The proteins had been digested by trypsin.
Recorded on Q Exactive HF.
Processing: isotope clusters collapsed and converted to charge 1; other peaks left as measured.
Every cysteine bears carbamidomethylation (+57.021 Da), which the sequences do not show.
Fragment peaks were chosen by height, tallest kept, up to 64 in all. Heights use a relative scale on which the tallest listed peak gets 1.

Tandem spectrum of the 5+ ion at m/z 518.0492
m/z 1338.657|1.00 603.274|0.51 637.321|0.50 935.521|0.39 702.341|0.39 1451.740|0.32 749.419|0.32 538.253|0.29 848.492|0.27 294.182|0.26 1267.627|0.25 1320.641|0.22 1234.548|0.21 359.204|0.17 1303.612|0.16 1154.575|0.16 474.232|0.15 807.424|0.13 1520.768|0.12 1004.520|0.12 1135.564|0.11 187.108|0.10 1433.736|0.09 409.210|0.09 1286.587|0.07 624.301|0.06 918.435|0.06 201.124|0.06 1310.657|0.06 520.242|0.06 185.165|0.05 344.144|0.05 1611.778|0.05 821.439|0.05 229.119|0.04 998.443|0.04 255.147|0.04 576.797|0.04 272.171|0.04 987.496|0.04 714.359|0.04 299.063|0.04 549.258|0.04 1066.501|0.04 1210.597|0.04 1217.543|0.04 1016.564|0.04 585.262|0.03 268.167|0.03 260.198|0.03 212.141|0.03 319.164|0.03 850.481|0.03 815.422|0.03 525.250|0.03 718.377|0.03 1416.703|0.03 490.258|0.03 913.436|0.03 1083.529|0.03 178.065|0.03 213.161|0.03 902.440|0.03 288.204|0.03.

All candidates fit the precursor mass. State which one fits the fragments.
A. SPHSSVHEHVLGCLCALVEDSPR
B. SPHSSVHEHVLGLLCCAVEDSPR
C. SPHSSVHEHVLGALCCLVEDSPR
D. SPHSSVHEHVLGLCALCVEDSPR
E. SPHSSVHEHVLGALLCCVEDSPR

C, sequence SPHSSVHEHVLGALCCLVEDSPR. Totals of matched b and y ions: 10 for A, 9 for B, 13 for C, 10 for D and 11 for E.

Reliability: 99%
Fragment annotation: internal VL-28 at 185.165, internal SV at 187.108, internal VE-28 at 201.124, internal VL at 213.161, internal VE at 229.119, y2-17 at 255.147, y2 at 272.171, internal VED at 344.144, y3 at 359.204, y4 at 474.232, b10^2 at 549.258, y5-18 at 585.262, y5 at 603.274, y6 at 702.341, y7 at 815.422, b9 at 998.443, b11 at 1210.597, b12 at 1267.627, a13 at 1310.657, b13-18 at 1320.641, b13 at 1338.657, b14-18 at 1433.736, b14 at 1451.740, b15 at 1611.778